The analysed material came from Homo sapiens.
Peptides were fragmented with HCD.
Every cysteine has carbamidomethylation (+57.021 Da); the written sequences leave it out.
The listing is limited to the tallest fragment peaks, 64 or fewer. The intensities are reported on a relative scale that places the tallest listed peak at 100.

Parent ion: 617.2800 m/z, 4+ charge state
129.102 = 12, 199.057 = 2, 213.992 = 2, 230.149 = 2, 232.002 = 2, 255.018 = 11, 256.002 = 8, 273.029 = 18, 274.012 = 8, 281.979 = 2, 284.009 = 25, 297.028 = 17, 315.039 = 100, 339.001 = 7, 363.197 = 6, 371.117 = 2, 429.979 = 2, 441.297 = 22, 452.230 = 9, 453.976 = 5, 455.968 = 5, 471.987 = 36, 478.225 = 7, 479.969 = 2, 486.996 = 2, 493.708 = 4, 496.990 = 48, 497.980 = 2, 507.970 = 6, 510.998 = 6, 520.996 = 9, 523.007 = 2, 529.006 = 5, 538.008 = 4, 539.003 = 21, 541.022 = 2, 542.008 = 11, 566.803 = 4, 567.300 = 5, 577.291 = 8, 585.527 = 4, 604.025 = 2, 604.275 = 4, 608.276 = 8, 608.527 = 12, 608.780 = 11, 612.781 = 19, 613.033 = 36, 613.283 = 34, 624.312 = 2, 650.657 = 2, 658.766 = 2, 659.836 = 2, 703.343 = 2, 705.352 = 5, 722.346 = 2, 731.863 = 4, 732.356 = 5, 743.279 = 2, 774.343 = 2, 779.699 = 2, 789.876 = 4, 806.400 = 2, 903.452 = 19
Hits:
1. EGDSEKDKDGSADTKPTQVDTSR (prob. 0.90)
Modified residues: none
Precursor mass error: -9.9 ppm
Intensity explained: 28%
Backbone bonds with an ion: 13 of 22
From protein: Leucine-rich repeat neuronal protein 1 (LRRN1, Q6UXK5)
Protein positions: 689-711
Ions assigned:
ion	m/z
y3+ +TSR	363.197
y4+ +D	478.225
y5+ +V	577.291
y6+ +Q	705.352
y7+ +T	806.400
y8+ +P	903.452
y8++	452.230
y10++ +TK	566.803
y11++ +D	624.312
y12++ +A	659.836
y13++ +S	703.343
y14++ +G	731.863
y20+++	722.346
y22+++ +GD	779.699
b4-H2O+	371.117
b7-H2O+	743.279
b9-H2O++	493.708
b13-H2O++	658.766
p-H2O++++	612.781
p-NH3++++	613.033
y10++ iso1	567.300
p-NH3++++ iso1	613.283